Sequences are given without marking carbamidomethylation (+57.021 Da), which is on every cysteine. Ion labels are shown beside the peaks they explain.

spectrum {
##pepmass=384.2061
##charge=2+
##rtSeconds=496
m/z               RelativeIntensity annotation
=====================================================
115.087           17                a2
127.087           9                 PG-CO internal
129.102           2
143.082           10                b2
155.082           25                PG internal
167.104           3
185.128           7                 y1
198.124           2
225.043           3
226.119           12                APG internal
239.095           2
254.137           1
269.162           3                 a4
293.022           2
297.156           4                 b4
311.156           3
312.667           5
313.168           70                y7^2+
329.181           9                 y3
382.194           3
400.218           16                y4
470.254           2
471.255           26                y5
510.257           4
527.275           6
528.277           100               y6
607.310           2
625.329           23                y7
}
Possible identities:
1. AAPGAAGSR(+10) - 0.99
Theoretical neutral mass: 766.3961 Da | Protein match: Histone H1.10 (H1-10, Q92522) | Protein positions: 147-155 | Order taken from the database: G7-S8

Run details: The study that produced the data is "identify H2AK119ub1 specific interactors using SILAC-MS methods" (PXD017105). Organism(s): Homo sapiens. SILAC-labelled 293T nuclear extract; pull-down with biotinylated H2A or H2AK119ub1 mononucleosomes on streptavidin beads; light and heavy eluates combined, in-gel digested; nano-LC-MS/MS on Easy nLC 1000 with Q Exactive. Sample details: strain: HEK293T; material: nuclear extract pull-down; extract: mononucleosome pull-down, in-gel digest; bait: H2AK119ub1 mononucleosome and unmodified H2A mononucleosome mixed. Digested with trypsin. Run on Q Exactive, fragmented with HCD.